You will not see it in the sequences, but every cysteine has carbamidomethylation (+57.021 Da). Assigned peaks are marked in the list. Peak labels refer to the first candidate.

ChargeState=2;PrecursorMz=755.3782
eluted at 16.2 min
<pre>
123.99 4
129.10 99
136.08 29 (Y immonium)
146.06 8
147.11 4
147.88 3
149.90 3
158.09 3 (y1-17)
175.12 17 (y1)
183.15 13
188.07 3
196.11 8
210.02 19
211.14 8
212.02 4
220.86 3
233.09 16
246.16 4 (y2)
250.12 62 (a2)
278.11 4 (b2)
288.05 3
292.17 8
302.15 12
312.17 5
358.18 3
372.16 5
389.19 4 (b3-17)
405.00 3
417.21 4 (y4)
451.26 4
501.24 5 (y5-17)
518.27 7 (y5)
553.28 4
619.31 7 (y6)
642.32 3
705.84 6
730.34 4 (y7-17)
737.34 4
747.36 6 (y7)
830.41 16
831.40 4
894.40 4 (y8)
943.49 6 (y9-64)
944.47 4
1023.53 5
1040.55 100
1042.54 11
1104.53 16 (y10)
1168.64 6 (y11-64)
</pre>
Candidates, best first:
#1 NYKPIM[+15.9949]QTTGNAR | 0.99
PTMs: oxidation on M6 | Explained intensity: 32% | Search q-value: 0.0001 | Measured neutral mass: 1508.742 Da | Stretches of unproven order: N1-Y2, P4-I5, G10-N11

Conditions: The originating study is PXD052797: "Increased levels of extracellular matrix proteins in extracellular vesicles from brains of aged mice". The sample was sourced from Mus musculus. Conditions of this sample: strain: C57BL/6J; material: brain extracellular vesicles. Enzyme used for proteolysis: trypsin. Instrument | Q Exactive HF.